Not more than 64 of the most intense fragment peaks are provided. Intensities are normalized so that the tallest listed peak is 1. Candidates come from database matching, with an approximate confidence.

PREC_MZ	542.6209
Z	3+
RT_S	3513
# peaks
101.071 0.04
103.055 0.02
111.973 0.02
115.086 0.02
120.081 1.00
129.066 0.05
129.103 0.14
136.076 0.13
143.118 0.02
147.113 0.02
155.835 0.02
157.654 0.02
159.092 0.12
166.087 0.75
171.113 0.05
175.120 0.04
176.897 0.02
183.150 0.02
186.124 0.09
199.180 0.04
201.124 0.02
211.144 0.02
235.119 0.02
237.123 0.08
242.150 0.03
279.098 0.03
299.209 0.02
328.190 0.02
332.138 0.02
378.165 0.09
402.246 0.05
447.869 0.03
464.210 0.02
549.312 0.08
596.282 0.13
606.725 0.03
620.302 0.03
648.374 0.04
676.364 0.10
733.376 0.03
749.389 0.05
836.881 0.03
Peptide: HPDFVPLAAEFAVGR, probability 90%
PTMs: none; Mass error: +2.9 ppm; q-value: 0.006; Protein: Ankyrin repeat-containing protein (TPE_0240, S6A2J8); Observed mass: 1624.841 Da; Residues the ladder does not order: H1-P2, D3-V5, P6-A8, A9-E10, A12-G14
Assigned peaks: F immonium = 120.081; b5 = 596.282; y5 = 549.312; y4 = 402.246; y7 = 749.389; y1 = 175.120; b3-H2O = 332.138; b2 = 235.119

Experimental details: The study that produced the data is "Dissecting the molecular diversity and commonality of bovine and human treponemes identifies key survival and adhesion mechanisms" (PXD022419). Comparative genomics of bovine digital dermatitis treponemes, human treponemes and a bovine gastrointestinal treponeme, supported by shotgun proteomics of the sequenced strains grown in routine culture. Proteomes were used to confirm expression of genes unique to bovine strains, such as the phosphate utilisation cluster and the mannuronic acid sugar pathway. Sample details: organism: Treponema pedis; material: cell pellet. Proteolytic enzyme: trypsin. The mass spectrometer was Q Exactive.